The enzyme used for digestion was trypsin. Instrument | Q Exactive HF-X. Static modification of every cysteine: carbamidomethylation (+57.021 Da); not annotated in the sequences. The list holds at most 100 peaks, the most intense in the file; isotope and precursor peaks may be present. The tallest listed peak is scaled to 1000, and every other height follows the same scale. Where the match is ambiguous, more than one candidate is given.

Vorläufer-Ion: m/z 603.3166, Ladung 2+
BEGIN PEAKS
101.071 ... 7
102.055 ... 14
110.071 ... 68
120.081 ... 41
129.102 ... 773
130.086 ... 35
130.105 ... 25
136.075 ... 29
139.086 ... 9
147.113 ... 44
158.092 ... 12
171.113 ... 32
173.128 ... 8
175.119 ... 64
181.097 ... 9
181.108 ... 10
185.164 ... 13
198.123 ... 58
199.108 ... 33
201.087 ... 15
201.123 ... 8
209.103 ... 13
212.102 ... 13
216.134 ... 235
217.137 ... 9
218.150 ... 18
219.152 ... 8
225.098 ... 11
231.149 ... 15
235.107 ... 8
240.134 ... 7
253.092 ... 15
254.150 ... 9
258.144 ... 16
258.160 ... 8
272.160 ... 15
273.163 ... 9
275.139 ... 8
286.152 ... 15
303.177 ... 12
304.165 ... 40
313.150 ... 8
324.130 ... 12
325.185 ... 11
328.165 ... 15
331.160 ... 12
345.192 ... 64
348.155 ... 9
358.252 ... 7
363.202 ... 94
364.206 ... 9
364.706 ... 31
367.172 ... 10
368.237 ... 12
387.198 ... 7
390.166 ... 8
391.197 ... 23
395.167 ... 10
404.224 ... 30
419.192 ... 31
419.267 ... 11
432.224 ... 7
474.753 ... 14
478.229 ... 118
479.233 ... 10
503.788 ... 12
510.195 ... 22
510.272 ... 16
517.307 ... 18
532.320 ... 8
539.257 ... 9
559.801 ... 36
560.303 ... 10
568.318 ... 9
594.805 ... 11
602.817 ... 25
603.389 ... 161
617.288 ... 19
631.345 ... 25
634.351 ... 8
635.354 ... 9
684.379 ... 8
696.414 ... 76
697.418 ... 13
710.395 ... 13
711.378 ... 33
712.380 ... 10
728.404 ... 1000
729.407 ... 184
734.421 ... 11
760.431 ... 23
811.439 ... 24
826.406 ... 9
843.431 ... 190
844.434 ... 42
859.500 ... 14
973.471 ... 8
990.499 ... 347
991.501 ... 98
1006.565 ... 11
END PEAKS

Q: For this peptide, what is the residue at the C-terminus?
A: Arginine [R].

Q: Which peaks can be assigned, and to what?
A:
101.071  Imm-Q
120.081  Imm-F
158.092  y1-NH3
175.119  y1
198.123  b2-H2O
199.108  b2-NH3
212.102  int. PN
216.134  b2
217.137  b2 isotope
286.152  y2-NH3
303.177  y2
325.185  int. PNL
345.192  b3-H2O
363.202  b3
364.206  b3 isotope
364.706  y6 2+
387.198  y3-NH3
391.197  int. KFD
404.224  y3
478.229  b4
479.233  b4 isotope
517.307  y4
559.801  y9 2+
560.303  y9 2+ isotope
594.805  prec-NH3 2+
631.345  y5
710.395  y6-H2O
711.378  y6-NH3
712.380  y6-NH3 isotope
728.404  y6
729.407  y6 isotope
826.406  y7-NH3
843.431  y7
844.434  y7 isotope
973.471  y8-NH3
990.499  y8
991.501  y8 isotope

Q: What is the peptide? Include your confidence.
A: SKFDPNLTQR
Match probability: 99%
Other contenders: nothing close

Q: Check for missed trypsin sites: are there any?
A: 1 missed: after K2.

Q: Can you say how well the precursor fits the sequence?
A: The m/z should be 603.3173 in theory, so the error is -1.2 ppm.

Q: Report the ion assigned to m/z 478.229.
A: m/z 478.229: b4, the first 4 residues (SKFD), charge 1+.

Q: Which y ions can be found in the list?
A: y1, y2, y3, y4, y5, y6, y7, y8 and y9.